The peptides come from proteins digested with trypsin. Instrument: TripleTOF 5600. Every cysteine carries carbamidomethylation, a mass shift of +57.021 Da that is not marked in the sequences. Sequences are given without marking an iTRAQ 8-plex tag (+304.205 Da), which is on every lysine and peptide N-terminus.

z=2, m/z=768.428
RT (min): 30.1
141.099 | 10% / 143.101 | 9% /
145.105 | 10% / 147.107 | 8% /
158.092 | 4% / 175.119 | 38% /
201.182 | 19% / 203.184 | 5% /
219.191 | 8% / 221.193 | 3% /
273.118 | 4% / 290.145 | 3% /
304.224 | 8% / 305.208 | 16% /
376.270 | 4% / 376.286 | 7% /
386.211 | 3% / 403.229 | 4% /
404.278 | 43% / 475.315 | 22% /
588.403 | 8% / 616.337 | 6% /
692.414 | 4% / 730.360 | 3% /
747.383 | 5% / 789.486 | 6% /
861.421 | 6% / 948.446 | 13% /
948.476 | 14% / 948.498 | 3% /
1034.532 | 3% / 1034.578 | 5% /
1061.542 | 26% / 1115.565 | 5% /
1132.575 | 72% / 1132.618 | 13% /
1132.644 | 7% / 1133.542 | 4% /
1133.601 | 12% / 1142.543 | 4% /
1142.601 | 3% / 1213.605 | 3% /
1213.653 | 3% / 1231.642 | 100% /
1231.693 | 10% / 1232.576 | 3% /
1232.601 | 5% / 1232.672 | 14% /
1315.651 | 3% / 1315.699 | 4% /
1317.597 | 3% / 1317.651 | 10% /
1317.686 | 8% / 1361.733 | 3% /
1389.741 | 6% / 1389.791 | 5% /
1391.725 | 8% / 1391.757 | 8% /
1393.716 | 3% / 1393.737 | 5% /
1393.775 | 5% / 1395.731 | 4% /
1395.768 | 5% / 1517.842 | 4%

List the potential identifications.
{"VALSNMNVIDR": "99%"}

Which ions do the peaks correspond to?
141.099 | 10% unassigned / 143.101 | 9% unassigned /
145.105 | 10% unassigned / 147.107 | 8% unassigned /
158.092 | 4% y1-NH3 / 175.119 | 38% y1 /
201.182 | 19% unassigned / 203.184 | 5% unassigned /
219.191 | 8% unassigned / 221.193 | 3% unassigned /
273.118 | 4% y2-NH3 / 290.145 | 3% y2 /
304.224 | 8% unassigned / 305.208 | 16% unassigned /
376.270 | 4% unassigned / 376.286 | 7% a1 /
386.211 | 3% y3-NH3 / 403.229 | 4% y3 /
404.278 | 43% b1 / 475.315 | 22% b2 /
588.403 | 8% b3 / 616.337 | 6% y5 /
692.414 | 4% unassigned / 730.360 | 3% y6-NH3 /
747.383 | 5% y6 / 789.486 | 6% b5 /
861.421 | 6% y7 / 948.446 | 13% y8 /
948.476 | 14% unassigned / 948.498 | 3% unassigned /
1034.532 | 3% unassigned / 1034.578 | 5% b7 /
1061.542 | 26% y9 / 1115.565 | 5% y10-NH3 /
1132.575 | 72% y10 / 1132.618 | 13% unassigned /
1132.644 | 7% unassigned / 1133.542 | 4% unassigned /
1133.601 | 12% unassigned / 1142.543 | 4% unassigned /
1142.601 | 3% unassigned / 1213.605 | 3% unassigned /
1213.653 | 3% unassigned / 1231.642 | 100% unassigned /
1231.693 | 10% unassigned / 1232.576 | 3% unassigned /
1232.601 | 5% unassigned / 1232.672 | 14% unassigned /
1315.651 | 3% unassigned / 1315.699 | 4% unassigned /
1317.597 | 3% unassigned / 1317.651 | 10% unassigned /
1317.686 | 8% unassigned / 1361.733 | 3% b10 /
1389.741 | 6% unassigned / 1389.791 | 5% unassigned /
1391.725 | 8% unassigned / 1391.757 | 8% unassigned /
1393.716 | 3% unassigned / 1393.737 | 5% unassigned /
1393.775 | 5% unassigned / 1395.731 | 4% unassigned /
1395.768 | 5% unassigned / 1517.842 | 4% unassigned

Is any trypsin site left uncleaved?
The peptide contains none.

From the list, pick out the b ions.
b1, b2, b3, b5, b7 and b10.

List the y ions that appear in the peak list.
y1, y2, y3, y5, y6, y7, y8, y9 and y10.